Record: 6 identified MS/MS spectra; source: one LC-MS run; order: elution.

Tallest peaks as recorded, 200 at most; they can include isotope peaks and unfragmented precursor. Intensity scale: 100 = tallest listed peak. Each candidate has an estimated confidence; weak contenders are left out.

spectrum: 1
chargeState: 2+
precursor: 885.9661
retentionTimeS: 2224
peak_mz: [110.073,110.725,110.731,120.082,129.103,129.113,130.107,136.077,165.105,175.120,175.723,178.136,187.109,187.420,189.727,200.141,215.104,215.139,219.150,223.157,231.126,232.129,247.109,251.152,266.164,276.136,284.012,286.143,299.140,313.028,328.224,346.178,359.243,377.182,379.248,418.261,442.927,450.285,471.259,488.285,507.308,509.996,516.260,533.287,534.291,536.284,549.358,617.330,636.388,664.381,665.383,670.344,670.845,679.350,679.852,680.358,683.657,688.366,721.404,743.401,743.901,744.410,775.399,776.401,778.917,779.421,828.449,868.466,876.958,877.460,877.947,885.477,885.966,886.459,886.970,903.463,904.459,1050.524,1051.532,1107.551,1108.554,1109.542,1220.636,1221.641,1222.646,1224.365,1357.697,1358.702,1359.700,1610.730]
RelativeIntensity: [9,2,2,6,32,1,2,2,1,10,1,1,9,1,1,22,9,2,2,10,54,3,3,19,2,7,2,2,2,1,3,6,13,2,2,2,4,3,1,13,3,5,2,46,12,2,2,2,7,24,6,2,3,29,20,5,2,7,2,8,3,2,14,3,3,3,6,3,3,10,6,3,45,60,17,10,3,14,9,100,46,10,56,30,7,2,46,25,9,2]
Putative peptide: DVAKHLGFQSAEEALR [high]
Precursor error: +6.5 ppm
Protein: Ketohexokinase (KHK, P50053)
Peak assignments: 175.120 y1, 359.243 y3, 488.285 y4, 617.330 y5, 688.366 y6, 775.399 y7, 903.463 y8, 1050.524 y9, 1107.551 y10, 1220.636 y11, 1357.697 y12, 679.350 y12^2, 743.401 y13^2, 778.917 y14^2, 828.449 y15^2, 215.104 b2, 286.143 b3, 664.381 b6, 721.404 b7, 868.466 b8, 471.259 y4-17, 670.845 y12-17^2, 533.287 b5-18, 187.109 a2, 636.388 a6, 876.958 precursor-18^2, 877.460 precursor-17^2, 885.966 precursor^2, 200.141 int. AK, 223.157 int. HL-28, 251.152 int. HL, 266.164 int. KH, 276.136 int. FQ, 379.248 int. KHL, 450.285 int. AKHL, 110.073 H immonium, 120.082 F immonium, 129.113 R immonium, 534.291 b5-18+i, 665.383 b6+i, 679.852 y12^2+i, 680.358 y12^2+2i, 743.901 y13^2+i, 776.401 y7+i, 779.421 y14^2+i, 904.459 y8+i, 1051.532 y9+i, 1108.554 y10+i, 1221.641 y11+i, 1222.646 y11+2i, 1358.702 y12+i, 1359.700 y12+2i

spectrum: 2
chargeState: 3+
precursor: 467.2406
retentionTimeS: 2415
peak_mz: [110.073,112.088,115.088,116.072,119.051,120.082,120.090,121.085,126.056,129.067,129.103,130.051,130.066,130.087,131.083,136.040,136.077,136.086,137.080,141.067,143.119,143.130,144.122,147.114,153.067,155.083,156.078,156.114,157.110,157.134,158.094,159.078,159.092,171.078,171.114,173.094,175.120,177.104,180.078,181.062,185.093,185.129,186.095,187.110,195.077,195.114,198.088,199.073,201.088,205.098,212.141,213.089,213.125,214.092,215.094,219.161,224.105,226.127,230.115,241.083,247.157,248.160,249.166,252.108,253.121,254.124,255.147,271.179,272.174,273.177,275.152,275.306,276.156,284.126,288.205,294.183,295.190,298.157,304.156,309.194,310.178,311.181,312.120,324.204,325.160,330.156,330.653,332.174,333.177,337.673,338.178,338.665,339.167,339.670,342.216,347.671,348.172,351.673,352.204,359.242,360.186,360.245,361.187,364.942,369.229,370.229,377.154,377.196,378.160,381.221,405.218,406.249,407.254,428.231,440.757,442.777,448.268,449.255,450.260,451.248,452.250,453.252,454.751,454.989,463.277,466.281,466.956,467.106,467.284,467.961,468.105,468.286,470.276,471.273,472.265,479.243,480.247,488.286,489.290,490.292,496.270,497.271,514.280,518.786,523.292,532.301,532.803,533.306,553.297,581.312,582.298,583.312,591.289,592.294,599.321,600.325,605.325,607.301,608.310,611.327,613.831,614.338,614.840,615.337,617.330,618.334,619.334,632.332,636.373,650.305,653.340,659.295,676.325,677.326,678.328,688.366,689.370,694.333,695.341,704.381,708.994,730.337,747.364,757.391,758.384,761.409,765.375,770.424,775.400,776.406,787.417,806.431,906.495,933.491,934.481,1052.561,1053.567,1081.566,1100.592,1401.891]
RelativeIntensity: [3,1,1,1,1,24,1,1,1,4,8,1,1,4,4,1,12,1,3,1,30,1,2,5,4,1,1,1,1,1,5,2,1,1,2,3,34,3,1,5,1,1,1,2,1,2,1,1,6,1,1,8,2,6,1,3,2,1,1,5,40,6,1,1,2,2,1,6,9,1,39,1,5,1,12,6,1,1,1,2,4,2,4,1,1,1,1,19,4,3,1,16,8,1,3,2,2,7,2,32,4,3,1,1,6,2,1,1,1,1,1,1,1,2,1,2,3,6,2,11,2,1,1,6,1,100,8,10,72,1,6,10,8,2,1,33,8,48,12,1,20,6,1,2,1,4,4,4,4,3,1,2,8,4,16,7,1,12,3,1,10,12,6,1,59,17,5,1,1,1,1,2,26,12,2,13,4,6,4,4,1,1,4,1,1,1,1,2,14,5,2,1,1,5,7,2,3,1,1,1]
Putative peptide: (+42.01)-HLGFQSAEEALR [high]
Precursor error: +7.7 ppm
Protein: Ketohexokinase (KHK, P50053)
Peak assignments: 175.120 y1, 288.205 y2, 359.242 y3, 488.286 y4, 617.330 y5, 688.366 y6, 775.400 y7, 180.078 b1, 157.110 y1-18, 158.094 y1-17, 271.179 y2-17, 342.216 y3-17, 470.276 y4-18, 599.321 y5-18, 757.391 y7-18, 275.152 b2-18, 332.174 b3-18, 479.243 b4-18, 607.301 b5-18, 304.156 b5-18^2, 694.333 b6-18, 347.671 b6-18^2, 765.375 b7-18, 131.083 int. SA-28, 141.067 int. SA-18, 143.119 int. LG-28, 157.134 int. AL-28, 159.078 int. SA, 171.114 int. LG, 173.094 int. AE-28, 177.104 int. GF-28, 185.129 int. AL, 201.088 int. AE, 205.098 int. GF, 110.073 H immonium, 112.088 R-17 immonium, 120.082 F immonium, 121.085 F immonium+i, 144.122 int. LG-28+i, 276.156 b2-18+i, 333.177 b3-18+i, 360.245 y3+i, 480.247 b4-18+i, 489.290 y4+i, 490.292 y4+2i, 600.325 y5-18+i, 608.310 b5-18+i, 618.334 y5+i, 619.334 y5+2i, 689.370 y6+i, 695.341 b6-18+i, 776.406 y7+i

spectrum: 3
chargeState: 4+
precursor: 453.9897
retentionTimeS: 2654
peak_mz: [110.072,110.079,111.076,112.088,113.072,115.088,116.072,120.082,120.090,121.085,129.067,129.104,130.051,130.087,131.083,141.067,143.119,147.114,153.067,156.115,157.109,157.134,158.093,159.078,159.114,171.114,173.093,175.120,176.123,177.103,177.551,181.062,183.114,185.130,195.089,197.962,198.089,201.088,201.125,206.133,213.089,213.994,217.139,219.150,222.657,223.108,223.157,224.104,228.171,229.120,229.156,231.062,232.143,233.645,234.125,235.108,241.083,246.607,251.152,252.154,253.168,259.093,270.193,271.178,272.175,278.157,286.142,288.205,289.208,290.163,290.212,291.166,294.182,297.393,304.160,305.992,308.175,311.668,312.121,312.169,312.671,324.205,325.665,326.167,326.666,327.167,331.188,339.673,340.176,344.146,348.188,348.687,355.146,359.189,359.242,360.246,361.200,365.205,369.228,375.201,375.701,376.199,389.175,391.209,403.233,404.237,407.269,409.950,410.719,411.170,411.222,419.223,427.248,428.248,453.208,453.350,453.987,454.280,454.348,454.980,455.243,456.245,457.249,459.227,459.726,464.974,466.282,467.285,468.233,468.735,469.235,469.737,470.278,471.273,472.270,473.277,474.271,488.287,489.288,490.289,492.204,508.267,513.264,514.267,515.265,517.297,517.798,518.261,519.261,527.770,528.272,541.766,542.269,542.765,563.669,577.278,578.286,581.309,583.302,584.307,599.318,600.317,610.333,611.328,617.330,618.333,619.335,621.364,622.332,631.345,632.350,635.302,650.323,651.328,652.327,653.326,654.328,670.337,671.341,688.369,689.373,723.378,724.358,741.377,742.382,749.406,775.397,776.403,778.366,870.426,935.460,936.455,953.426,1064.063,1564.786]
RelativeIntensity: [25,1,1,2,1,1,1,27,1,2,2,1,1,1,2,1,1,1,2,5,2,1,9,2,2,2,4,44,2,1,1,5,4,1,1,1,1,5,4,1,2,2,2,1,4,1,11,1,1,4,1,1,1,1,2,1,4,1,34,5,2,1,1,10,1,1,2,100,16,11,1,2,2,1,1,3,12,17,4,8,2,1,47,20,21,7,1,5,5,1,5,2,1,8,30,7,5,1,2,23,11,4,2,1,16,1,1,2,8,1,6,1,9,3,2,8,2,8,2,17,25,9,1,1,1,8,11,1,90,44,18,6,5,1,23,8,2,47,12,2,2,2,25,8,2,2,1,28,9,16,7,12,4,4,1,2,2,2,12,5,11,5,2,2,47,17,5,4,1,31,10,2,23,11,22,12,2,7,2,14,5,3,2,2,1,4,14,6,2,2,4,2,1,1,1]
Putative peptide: (+42.01)-DVAKHLGFQSAEEALR [fairly high]
Precursor error: +7.2 ppm
Protein: Ketohexokinase (KHK, P50053)
Peak assignments: 175.120 y1, 288.205 y2, 359.242 y3, 488.287 y4, 617.330 y5, 688.369 y6, 775.397 y7, 157.109 y1-18, 158.093 y1-17, 270.193 y2-18, 271.178 y2-17, 470.278 y4-18, 599.318 y5-18, 130.051 a1, 229.120 a2, 453.987 precursor^4, 308.175 int. HLG, 455.243 int. HLGF, 110.072 H immonium, 112.088 R-17 immonium, 120.082 F immonium, 111.076 H immonium+i, 121.085 F immonium+i, 176.123 y1+i, 289.208 y2+i, 290.212 y2+2i, 360.246 y3+i, 456.245 int. HLGF+i, 457.249 int. HLGF+2i, 489.288 y4+i, 490.289 y4+2i, 600.317 y5-18+i, 618.333 y5+i, 619.335 y5+2i, 689.373 y6+i, 776.403 y7+i

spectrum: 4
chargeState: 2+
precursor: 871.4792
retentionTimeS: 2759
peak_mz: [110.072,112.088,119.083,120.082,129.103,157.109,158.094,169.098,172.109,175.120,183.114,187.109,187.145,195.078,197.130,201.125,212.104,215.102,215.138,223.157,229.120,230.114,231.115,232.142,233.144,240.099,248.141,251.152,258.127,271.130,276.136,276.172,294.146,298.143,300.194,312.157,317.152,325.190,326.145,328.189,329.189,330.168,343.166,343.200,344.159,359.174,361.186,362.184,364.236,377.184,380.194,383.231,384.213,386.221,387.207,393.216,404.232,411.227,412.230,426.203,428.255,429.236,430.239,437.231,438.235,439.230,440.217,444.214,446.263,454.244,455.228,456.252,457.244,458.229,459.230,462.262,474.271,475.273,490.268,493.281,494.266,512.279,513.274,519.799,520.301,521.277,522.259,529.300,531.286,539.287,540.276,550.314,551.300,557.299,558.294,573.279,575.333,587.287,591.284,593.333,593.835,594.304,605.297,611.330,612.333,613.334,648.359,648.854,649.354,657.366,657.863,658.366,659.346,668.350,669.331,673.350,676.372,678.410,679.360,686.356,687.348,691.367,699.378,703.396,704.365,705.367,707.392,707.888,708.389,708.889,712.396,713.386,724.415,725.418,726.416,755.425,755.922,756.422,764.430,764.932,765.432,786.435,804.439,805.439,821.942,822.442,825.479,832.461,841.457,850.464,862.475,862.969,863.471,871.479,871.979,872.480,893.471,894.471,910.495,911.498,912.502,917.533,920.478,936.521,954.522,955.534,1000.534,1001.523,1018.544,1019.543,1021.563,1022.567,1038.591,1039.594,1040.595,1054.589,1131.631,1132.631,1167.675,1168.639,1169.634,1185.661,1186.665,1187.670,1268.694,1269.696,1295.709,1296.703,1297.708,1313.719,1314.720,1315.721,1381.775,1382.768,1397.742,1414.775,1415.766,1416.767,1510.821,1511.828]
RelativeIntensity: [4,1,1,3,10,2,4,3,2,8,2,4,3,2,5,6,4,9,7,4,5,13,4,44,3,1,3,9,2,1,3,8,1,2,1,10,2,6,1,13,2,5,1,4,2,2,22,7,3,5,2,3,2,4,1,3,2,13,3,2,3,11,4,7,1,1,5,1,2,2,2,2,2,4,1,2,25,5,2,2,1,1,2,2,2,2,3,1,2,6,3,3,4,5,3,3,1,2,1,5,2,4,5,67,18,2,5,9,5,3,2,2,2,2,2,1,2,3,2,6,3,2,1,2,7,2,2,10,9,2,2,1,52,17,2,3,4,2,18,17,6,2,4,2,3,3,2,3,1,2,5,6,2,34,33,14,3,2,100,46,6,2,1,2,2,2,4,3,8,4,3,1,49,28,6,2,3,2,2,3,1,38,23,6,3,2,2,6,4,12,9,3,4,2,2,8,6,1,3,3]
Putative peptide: VDLTQFKWIHIEGR [high]
Precursor error: +7.3 ppm
Protein: Ketohexokinase (KHK, P50053)
Peak assignments: 175.120 y1, 232.142 y2, 361.186 y3, 474.271 y4, 611.330 y5, 724.415 y6, 910.495 y7, 1038.591 y8, 519.799 y8^2, 1185.661 y9, 593.333 y9^2, 1313.719 y10, 657.366 y10^2, 1414.775 y11, 707.888 y11^2, 764.430 y12^2, 821.942 y13^2, 215.102 b2, 328.189 b3, 429.236 b4, 557.299 b5, 704.365 b6, 832.461 b7, 1018.544 b8, 1131.631 b9, 1268.694 b10, 1381.775 b11, 1510.821 b12, 157.109 y1-18, 158.094 y1-17, 344.159 y3-17, 457.244 y4-17, 594.304 y5-17, 707.392 y6-17, 893.471 y7-17, 1021.563 y8-17, 1168.639 y9-17, 1295.709 y10-18, 1296.703 y10-17, 648.359 y10-18^2, 648.854 y10-17^2, 1397.742 y11-17, 699.378 y11-17^2, 755.425 y12-18^2, 755.922 y12-17^2, 411.227 b4-18, 539.287 b5-18, 686.356 b6-18, 1000.534 b8-18, 1001.523 b8-17, 187.109 a2, 300.194 a3, 529.300 a5, 676.372 a6, 862.475 precursor-18^2, 862.969 precursor-17^2, 871.479 precursor^2, 187.145 int. LT-28, 197.130 int. LT-18, 201.125 int. DL-28, 212.104 int. TQ-18, 215.138 int. LT, 223.157 int. IH-28, 229.120 int. DL, 230.114 int. TQ, 248.141 int. QF-28, 251.152 int. IH, 276.136 int. QF, 276.172 int. FK, 312.157 int. DLT-18, 325.190 int. LTQ-18, 330.168 int. DLT, 343.200 int. LTQ, 359.174 int. TQF-18, 362.184 int. HIE-18, 364.236 int. IHI, 377.184 int. TQF, 380.194 int. HIE, 404.232 int. QFK, 437.231 int. WIH, 458.229 int. DLTQ, 490.268 int. LTQF, 493.281 int. IHIE, 550.314 int. WIHI, 110.072 H immonium, 112.088 R-17 immonium, 120.082 F immonium, 231.115 int. TQ+i, 233.144 y2+i, 329.189 b3+i, 412.230 b4-18+i, 430.239 b4+i, 438.235 int. WIH+i, 459.230 int. DLTQ+i, 475.273 y4+i, 520.301 y8^2+i, 593.835 y9^2+i, 612.333 y5+i, 613.334 y5+2i, 649.354 y10-17^2+i, 657.863 y10^2+i, 658.366 y10^2+2i, 705.367 b6+i, 708.389 y11^2+i, 708.889 y11^2+2i, 725.418 y6+i, 726.416 y6+2i, 756.422 y12-17^2+i, 764.932 y12^2+i, 765.432 y12^2+2i, 822.442 y13^2+i, 863.471 precursor-17^2+i, 871.979 precursor^2+i, 872.480 precursor^2+2i, 894.471 y7-17+i, 911.498 y7+i, 912.502 y7+2i, 1019.543 b8+i, 1022.567 y8-17+i, 1039.594 y8+i, 1040.595 y8+2i, 1132.631 b9+i, 1169.634 y9-17+i, 1186.665 y9+i, 1187.670 y9+2i, 1269.696 b10+i, 1297.708 y10-17+i, 1314.720 y10+i, 1315.721 y10+2i, 1382.768 b11+i, 1511.828 b12+i

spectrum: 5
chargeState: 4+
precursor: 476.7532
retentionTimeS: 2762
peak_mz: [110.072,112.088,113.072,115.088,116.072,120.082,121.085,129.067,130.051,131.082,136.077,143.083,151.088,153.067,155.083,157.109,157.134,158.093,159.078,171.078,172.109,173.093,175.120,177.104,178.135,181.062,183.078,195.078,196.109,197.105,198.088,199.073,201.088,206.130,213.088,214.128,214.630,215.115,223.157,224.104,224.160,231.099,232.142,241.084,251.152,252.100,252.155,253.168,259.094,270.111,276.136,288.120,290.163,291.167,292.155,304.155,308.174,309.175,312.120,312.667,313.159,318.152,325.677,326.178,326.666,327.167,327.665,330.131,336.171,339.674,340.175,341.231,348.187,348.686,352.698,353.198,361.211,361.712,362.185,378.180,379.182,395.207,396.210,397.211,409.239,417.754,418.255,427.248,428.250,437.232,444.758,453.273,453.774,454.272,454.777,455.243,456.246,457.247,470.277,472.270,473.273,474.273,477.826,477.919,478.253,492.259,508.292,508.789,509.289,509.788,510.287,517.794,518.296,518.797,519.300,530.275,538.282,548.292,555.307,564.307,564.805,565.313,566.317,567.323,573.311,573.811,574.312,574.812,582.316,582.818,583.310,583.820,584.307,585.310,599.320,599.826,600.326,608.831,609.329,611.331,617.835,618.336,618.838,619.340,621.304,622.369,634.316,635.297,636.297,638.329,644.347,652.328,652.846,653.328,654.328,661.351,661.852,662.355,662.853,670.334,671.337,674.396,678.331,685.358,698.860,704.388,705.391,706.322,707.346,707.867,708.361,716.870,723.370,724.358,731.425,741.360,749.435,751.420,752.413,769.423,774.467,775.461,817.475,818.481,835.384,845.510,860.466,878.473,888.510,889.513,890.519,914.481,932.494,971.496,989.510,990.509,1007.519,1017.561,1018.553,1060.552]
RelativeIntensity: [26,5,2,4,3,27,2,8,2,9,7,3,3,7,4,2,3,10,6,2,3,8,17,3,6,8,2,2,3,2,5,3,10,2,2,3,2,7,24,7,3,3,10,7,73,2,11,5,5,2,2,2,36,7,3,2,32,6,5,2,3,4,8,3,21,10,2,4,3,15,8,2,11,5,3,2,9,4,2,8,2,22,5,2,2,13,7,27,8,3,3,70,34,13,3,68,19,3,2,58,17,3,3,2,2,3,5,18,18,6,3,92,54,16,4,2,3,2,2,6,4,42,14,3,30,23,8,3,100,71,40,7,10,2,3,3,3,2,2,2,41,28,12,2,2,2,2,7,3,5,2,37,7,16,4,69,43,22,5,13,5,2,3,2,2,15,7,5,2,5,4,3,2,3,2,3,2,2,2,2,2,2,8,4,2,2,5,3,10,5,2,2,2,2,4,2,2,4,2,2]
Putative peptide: HLGFQSAEEALRGLYGR [high]
Precursor error: +7.2 ppm
Protein: Ketohexokinase (KHK, P50053)
Peak assignments: 175.120 y1, 232.142 y2, 395.207 y3, 508.292 y4, 565.313 y5, 361.211 y6^2, 417.754 y7^2, 453.273 y8^2, 517.794 y9^2, 582.316 y10^2, 617.835 y11^2, 661.351 y12^2, 251.152 b2, 308.174 b3, 455.243 b4, 292.155 b5^2, 670.334 b6, 698.860 b13^2, 157.109 y1-18, 158.093 y1-17, 215.115 y2-17, 378.180 y3-17, 548.292 y5-17, 704.388 y6-17, 352.698 y6-17^2, 817.475 y7-17, 409.239 y7-17^2, 888.510 y8-17, 444.758 y8-17^2, 1017.561 y9-17, 508.789 y9-18^2, 573.311 y10-18^2, 608.831 y11-18^2, 716.870 y13-17^2, 290.163 b3-18, 437.232 b4-18, 652.328 b6-18, 326.666 b6-18^2, 362.185 b7-18^2, 223.157 a2, 427.248 a4, 131.082 int. SA-28, 159.078 int. SA, 173.093 int. AE-28, 183.078 int. AE-18, 201.088 int. AE, 231.099 int. EE-28, 241.084 int. EE-18, 259.094 int. EE, 270.111 int. SAE-18, 276.136 int. FQ, 288.120 int. SAE, 312.120 int. AEE-18, 330.131 int. AEE, 341.231 int. ALR, 470.277 int. EALR, 110.072 H immonium, 112.088 R-17 immonium, 120.082 F immonium, 136.077 Y immonium, 121.085 F immonium+i, 224.160 a2+i, 252.155 b2+i, 291.167 b3-18+i, 309.175 b3+i, 327.167 b6-18^2+i, 327.665 b6-18^2+2i, 353.198 y6-17^2+i, 361.712 y6^2+i, 379.182 y3-17+i, 396.210 y3+i, 397.211 y3+2i, 418.255 y7^2+i, 428.250 a4+i, 453.774 y8^2+i, 454.272 y8^2+2i, 454.777 y8^2+3i, 456.246 b4+i, 457.247 b4+2i, 509.289 y9-18^2+i, 509.788 y9-18^2+2i, 510.287 y9-18^2+3i, 518.296 y9^2+i, 518.797 y9^2+2i, 519.300 y9^2+3i, 566.317 y5+i, 567.323 y5+2i, 573.811 y10-18^2+i, 574.312 y10-18^2+2i, 574.812 y10-18^2+3i, 582.818 y10^2+i, 609.329 y11-18^2+i, 618.336 y11^2+i, 618.838 y11^2+2i, 619.340 y11^2+3i, 653.328 b6-18+i, 654.328 b6-18+2i, 661.852 y12^2+i, 662.355 y12^2+2i, 662.853 y12^2+3i, 671.337 b6+i, 705.391 y6-17+i, 818.481 y7-17+i, 889.513 y8-17+i, 890.519 y8-17+2i

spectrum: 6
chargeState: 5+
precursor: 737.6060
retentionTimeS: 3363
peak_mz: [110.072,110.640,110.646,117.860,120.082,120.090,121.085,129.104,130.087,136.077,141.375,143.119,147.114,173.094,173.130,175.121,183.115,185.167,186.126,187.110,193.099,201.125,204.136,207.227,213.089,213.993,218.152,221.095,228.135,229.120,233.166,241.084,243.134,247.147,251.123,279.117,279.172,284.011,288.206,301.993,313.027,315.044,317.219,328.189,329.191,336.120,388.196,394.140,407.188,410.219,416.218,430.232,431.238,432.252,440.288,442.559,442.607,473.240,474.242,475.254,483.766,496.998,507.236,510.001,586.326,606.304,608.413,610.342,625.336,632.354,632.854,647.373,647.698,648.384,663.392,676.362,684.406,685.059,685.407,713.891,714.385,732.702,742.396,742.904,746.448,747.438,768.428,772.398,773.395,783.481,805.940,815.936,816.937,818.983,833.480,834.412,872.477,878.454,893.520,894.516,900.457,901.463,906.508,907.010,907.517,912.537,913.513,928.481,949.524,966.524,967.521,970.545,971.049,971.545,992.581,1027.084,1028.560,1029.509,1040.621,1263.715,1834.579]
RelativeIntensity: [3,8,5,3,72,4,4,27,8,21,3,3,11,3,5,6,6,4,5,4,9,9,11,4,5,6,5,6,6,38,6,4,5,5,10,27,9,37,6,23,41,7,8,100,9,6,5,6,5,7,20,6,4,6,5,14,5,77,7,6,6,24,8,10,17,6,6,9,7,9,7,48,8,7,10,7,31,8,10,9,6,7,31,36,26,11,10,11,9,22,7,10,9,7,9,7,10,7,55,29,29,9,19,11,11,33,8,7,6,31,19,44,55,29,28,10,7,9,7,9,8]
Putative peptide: IRVSVEVEKPREELFQLFGYGDVVFVSKDVAK isolated at M+1 [fairly high]
Protein: Ketohexokinase (KHK, P50053)
Peak assignments: 147.114 y1, 218.152 y2, 317.219 y3, 432.252 y4, 647.373 y6, 746.448 y7, 893.520 y8, 992.581 y9, 1263.715 y12, 632.354 y12^2, 713.891 y13^2, 742.396 y14^2, 815.936 y15^2, 872.477 y16^2, 684.406 b6, 783.481 b7, 912.537 b8, 1040.621 b9, 906.508 b15^2, 970.545 b16^2, 1027.084 b17^2, 685.059 b17^3, 129.104 y1-18, 130.087 y1-17, 201.125 y2-17, 328.189 int. VEV, 336.120 int. YGD, 430.232 int. VSKD, 625.336 int. PREEL, 120.082 F immonium, 136.077 Y immonium, 121.085 F immonium+i, 329.191 int. VEV+i, 632.854 y12^2+i, 685.407 b6+i, 742.904 y14^2+i, 894.516 y8+i, 907.010 b15^2+i, 907.517 b15^2+2i, 971.049 b16^2+i, 971.545 b16^2+2i

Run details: Species: Homo sapiens. Peptides were produced with trypsin as the protease. The peptide ions were fragmented by HCD.